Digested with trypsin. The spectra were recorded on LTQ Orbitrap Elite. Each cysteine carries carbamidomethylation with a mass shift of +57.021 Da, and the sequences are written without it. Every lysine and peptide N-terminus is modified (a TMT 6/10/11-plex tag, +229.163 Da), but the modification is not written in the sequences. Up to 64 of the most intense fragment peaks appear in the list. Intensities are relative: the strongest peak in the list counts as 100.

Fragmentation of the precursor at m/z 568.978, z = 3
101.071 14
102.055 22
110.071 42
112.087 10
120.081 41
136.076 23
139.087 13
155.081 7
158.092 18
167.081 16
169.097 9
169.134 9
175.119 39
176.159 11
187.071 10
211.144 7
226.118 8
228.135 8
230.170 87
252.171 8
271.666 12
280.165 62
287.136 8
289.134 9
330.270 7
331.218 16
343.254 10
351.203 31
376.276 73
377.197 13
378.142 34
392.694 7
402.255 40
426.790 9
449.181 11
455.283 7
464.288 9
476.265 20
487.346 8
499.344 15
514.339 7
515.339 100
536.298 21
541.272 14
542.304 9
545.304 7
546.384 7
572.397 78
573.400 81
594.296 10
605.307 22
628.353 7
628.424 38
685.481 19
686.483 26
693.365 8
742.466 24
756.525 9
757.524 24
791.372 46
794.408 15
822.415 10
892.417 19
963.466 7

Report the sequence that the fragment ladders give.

The uncharged mass of the precursor at m/z 568.978 (3+) is 1703.912 Da.

y ladder as read from the C-terminus, with water plus a proton (19.018) as the base:
y1 175.119: +156.101 = R
y3 377.197: +202.078 = maybe A + M, or D + S, or T + T; order not shown
y4 476.265: +99.068 = V
y5 605.307: +129.042 = E
y 791.372: +186.065 = maybe W, or A + D, or E + G; order not shown
y 892.417: +101.045 = T
Delta (MH+ - last y): 812.50 = a gap that this step does not resolve

b ions in order from the N-terminus, measured from a proton (1.007):
b1 331.218: +330.211 = T with the terminal +229.16
b2 402.255: +71.037 = A
b3 515.339: +113.084 = L/I
b4 628.424: +113.085 = L/I
b5 742.466: +114.042 = N

b 742.466 plus y 892.417 differs from the neutral mass plus two protons by 71.04 = A

Reading, N- to C-terminus: TALLNAT[186.065 Da]EV[202.078 Da]R (unresolved stretches are given as masses). Mass does not tell L from I, so L stands for either.

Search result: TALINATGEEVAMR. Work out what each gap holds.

186.065 Da is GE, whose residues add up to 186.064.
202.078 Da is AM, whose residues add up to 202.078.
Total: 1703.908 Da calculated, 1703.912 Da from the precursor.

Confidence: 0.99
Annotated peaks: 515.339 (b3), 230.170 (tag ion), 791.372 (y7), 402.255 (b2), 175.119 (y1), 628.424 (b4), 742.466 (b5), 102.055 (imm. E), 605.307 (y5), 476.265 (y4), 892.417 (y8), 158.092 (y1-NH3), 331.218 (b1), 377.197 (y3), 112.087 (imm. R-NH3), 289.134 (y2-NH3), 287.136 (internal NAT), 487.346 (a3)